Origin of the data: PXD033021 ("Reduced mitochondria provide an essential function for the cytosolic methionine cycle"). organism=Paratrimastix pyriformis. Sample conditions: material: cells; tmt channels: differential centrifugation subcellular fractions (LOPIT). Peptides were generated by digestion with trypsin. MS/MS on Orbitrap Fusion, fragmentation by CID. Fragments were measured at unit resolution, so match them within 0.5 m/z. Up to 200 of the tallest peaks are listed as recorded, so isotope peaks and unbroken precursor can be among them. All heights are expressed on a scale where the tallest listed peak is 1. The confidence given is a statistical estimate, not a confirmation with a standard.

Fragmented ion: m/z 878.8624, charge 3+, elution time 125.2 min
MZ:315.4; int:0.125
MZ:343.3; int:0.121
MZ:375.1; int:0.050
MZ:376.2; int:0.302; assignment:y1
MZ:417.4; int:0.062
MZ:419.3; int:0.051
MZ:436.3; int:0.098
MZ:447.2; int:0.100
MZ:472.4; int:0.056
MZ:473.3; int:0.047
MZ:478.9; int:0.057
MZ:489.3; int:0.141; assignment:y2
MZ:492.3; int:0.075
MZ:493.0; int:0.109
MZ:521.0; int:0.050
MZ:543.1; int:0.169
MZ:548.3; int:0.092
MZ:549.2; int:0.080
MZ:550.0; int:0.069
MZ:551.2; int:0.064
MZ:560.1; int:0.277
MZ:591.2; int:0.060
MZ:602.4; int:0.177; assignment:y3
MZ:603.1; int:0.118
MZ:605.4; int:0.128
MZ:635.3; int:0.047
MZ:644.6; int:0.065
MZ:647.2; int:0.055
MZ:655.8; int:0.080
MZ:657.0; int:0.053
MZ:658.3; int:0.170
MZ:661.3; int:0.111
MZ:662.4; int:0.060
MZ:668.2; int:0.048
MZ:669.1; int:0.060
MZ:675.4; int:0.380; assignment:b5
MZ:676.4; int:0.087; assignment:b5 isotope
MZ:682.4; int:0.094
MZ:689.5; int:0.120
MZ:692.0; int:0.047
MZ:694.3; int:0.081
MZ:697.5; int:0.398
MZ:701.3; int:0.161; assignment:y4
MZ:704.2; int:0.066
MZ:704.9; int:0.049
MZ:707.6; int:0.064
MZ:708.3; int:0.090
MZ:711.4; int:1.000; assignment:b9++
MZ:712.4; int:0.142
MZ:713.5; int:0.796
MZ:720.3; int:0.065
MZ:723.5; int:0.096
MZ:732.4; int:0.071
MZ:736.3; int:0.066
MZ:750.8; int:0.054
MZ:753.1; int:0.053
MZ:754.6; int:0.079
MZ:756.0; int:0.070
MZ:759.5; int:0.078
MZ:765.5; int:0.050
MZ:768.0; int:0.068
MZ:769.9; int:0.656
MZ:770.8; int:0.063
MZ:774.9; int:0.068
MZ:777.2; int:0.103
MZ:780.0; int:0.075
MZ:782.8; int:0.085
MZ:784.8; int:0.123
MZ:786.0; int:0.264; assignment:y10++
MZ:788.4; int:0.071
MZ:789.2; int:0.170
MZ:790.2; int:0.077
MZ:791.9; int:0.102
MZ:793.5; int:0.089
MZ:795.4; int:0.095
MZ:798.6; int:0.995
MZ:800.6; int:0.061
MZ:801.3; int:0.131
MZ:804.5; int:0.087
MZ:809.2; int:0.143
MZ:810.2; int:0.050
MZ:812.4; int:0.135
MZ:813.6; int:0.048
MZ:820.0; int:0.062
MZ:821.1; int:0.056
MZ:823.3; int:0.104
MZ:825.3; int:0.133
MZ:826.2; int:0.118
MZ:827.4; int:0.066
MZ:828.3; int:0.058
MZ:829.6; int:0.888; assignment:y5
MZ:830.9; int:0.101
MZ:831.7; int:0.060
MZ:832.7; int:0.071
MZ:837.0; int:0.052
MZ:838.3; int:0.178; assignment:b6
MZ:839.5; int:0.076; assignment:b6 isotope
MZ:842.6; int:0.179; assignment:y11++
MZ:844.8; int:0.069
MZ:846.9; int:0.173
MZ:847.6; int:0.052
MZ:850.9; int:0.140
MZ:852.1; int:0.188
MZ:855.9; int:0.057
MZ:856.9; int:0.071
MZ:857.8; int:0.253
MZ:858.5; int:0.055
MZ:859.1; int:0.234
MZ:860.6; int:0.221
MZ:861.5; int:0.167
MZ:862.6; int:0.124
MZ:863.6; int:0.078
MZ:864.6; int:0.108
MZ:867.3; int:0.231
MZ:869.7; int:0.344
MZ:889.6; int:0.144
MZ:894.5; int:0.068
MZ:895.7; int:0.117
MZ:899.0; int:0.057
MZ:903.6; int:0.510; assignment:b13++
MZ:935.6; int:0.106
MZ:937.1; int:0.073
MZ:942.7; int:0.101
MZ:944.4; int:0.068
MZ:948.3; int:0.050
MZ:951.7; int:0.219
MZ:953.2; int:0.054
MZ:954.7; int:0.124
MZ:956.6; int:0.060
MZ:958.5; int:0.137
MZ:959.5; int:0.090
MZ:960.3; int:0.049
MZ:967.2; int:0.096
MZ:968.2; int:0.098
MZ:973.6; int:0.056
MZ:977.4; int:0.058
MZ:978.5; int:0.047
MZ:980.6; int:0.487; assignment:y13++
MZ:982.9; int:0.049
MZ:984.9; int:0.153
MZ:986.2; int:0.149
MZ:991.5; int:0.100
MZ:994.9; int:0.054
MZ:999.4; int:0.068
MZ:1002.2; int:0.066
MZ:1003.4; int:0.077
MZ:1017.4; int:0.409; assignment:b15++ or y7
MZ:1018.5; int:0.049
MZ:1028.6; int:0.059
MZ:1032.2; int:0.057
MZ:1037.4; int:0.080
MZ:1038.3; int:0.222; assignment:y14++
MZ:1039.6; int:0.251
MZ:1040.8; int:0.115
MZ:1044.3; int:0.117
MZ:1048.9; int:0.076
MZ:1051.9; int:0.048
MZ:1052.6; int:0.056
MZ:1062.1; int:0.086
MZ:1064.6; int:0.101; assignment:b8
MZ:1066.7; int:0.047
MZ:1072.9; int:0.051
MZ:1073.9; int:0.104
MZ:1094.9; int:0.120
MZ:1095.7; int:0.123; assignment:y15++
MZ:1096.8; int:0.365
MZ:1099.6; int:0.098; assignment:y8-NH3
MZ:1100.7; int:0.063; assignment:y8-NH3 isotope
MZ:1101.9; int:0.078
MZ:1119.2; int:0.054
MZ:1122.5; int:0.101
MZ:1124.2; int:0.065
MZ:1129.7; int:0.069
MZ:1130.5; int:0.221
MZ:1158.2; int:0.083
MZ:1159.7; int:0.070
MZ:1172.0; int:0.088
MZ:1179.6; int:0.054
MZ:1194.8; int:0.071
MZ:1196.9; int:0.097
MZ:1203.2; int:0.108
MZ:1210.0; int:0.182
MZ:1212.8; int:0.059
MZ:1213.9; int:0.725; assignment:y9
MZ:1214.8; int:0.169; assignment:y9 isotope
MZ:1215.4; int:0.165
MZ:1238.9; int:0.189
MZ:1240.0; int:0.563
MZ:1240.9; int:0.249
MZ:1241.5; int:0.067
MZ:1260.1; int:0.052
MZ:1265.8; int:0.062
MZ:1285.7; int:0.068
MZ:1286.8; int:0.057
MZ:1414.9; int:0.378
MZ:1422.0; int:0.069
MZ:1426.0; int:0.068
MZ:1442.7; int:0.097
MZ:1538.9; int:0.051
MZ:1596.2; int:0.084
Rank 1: (+229.16)-SGADDYILK(+229.16)PVTSQVLLK(+229.16) (0.99)
Modifications: a TMT 6/10/11-plex tag on the N-terminus, a TMT 6/10/11-plex tag on K9 and a TMT 6/10/11-plex tag on K18; Formula: C112[13C]12H207N24[15N]3O34; Monoisotopic mass: 2633.5612 Da; Intensity explained: 25%; Backbone bonds with an ion: 12 of 17